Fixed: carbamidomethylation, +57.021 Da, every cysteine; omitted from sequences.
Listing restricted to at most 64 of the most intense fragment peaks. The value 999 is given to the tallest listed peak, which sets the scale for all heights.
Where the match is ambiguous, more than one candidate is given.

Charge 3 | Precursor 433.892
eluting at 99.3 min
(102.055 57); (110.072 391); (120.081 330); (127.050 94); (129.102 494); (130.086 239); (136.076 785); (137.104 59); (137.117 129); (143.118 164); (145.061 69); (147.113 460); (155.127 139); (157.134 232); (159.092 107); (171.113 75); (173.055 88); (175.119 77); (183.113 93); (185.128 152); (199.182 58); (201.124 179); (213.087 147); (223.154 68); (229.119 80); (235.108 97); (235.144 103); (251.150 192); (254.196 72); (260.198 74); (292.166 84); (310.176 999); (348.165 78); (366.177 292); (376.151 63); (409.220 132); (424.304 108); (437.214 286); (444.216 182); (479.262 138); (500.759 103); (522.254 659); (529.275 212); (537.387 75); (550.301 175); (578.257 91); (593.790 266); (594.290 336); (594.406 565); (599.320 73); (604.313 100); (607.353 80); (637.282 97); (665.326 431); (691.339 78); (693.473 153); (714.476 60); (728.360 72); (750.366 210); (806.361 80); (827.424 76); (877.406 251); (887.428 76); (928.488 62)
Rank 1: IADLHLDPDYK - confident, 99%
PTMs: none | Chemical formula: C59H90N14O19 | Calculated monoisotopic mass: 1298.6507 Da | Protein's organism: Homo sapiens | Residues the ladder does not order: P8-D9
Peak identities: H immonium (110.072) | y1-18 (129.102) | y1-17 (130.086) | Y immonium (136.076) | y1 (147.113) | a2 (157.134) | b2 (185.128) | DL-28 internal (201.124) | DP internal (213.087) | LH-28 internal (223.154) | DL internal (229.119) | LH internal (251.150) | y2-18 (292.166) | y2 (310.176) | DLH internal (366.177) | PDY internal (376.151) | ADLH internal (437.214) | y7^2 (444.216) | DLHL internal (479.262) | y8^2 (500.759) | y4 (522.254) | b5 (550.301) | y10^2 (593.790) | y10^2 M+1 (594.290) | y5 (637.282) | y6 (750.366) | y7 (887.428)

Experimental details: The biological source of the sample is Homo sapiens. Sample conditions: material: prostate tissue, FFPE radical prostatectomy; extract: whole cell protein extract, FASP digest; method: super-SILAC spike-in, SAX fractionation, Q Exactive. The spectra were recorded with HCD fragmentation.